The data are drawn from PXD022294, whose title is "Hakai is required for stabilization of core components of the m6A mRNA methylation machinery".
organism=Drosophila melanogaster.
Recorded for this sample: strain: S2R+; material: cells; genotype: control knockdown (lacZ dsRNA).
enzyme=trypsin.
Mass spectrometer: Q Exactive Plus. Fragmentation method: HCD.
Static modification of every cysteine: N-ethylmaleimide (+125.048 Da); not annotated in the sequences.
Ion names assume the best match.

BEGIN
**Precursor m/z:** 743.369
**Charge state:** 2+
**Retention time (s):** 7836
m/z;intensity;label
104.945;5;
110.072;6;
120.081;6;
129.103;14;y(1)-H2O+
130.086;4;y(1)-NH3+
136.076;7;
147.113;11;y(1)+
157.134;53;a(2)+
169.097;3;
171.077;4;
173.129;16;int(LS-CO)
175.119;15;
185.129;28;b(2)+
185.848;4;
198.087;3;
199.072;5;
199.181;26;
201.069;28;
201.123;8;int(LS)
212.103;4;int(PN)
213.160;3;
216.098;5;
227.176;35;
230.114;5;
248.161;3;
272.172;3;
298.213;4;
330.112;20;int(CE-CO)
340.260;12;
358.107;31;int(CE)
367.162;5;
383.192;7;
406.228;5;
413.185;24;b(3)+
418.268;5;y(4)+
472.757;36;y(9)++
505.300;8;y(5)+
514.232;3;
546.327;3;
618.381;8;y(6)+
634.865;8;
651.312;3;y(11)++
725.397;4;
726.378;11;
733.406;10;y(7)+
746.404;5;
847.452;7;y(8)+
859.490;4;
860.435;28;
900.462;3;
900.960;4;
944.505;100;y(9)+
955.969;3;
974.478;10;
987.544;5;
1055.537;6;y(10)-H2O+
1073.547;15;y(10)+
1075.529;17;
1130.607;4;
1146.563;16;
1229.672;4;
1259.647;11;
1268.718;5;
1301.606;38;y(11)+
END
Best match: AICEPNDLSTGLK
Match confidence: firm, 99%
PTMs: only the fixed ones | Calculated mass: 1484.7181 Da | Matched intensity: 56% | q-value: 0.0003 | From protein: Precocious dissociation of sisters 5, isoform A (pds5, A1Z8S6) | Protein positions: 412-424 | Order taken from the database: A1-I2, T10-L12